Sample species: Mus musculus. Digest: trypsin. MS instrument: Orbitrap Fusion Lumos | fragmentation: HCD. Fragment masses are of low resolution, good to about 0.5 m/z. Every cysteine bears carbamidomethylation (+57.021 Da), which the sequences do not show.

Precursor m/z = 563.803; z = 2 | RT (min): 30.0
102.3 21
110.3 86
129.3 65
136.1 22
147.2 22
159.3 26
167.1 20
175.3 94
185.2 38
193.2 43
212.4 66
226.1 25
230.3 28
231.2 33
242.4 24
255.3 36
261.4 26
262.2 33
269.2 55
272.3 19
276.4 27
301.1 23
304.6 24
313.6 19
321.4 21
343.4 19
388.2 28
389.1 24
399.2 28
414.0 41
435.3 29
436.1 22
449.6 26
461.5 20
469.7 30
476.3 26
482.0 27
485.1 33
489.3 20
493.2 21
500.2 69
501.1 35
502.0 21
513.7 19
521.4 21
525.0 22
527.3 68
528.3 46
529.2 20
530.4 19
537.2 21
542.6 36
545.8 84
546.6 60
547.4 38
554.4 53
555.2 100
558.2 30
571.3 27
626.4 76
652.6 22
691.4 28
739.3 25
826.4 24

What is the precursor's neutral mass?
Applying (m/z − 1.00728) × 2 yields 1125.591 Da.

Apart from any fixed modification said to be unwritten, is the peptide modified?
No modification to report.

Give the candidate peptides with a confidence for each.
ASAASLVQHSR
Chance of being right: 99%

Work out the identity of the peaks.
175.3 (y1 +R); 262.2 (y2 +S); 399.2 (y3 +H); 527.3 (y4 +Q); 626.4 (y5 +V); 826.4 (y7 +SL); 414.0 (y7 2+); 485.1 (y9 2+ +AA); 301.1 (b4); 388.2 (b5 +S); 555.2 (p-H2O 2+); 110.3 (imm H)